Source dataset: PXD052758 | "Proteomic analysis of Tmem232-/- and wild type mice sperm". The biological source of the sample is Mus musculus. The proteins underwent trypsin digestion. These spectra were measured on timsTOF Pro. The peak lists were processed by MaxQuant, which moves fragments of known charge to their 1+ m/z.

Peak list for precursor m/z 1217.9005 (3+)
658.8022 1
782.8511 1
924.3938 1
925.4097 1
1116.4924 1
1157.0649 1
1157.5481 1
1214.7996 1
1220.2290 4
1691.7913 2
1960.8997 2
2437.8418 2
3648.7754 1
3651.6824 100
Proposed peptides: no reliable match
Neutral mass: 3650.680 Da